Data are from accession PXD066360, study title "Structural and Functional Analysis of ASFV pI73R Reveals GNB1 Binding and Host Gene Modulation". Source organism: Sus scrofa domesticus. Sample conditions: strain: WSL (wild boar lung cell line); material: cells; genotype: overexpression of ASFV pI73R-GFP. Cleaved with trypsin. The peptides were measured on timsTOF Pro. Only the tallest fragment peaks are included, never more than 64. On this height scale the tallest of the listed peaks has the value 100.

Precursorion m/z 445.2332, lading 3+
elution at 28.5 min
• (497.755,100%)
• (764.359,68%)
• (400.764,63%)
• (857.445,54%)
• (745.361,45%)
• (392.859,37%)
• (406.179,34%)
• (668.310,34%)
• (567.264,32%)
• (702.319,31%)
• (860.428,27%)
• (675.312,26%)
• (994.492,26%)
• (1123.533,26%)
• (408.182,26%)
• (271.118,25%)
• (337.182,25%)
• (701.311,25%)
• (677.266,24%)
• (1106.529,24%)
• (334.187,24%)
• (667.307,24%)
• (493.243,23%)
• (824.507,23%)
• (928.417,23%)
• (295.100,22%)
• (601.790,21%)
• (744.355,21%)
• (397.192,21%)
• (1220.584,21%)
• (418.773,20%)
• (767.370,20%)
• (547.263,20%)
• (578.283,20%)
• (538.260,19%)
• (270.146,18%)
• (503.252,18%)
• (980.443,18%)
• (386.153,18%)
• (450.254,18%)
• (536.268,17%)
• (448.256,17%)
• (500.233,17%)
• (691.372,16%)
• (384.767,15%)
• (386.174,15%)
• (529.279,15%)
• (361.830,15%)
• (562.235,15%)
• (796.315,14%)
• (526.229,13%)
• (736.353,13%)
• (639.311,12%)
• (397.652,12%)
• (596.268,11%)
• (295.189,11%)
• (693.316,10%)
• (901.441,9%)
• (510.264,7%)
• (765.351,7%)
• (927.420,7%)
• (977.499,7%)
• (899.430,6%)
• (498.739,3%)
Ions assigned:
744.355	y6+
857.445	y7+ +L
994.492	y8+ +H
497.755	y8++
1123.533	y9+ +E
1220.584	y10+ +P
691.372	b6+
510.264	y4-H2O+
601.790	y10-H2O++
337.182	b6-H2O++
693.316	internal PEHLTD
Match: IPEHLTDAYFK (95%)
Formula: C63H92N14O18
Theoretical neutral mass: 1332.6714 Da
Mass error: +4.8 ppm
Matched intensity: 23%
Backbone bonds with an ion: 6 of 10
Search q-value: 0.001
Observed mass: 1332.678 Da
Order taken from the database: D7-K11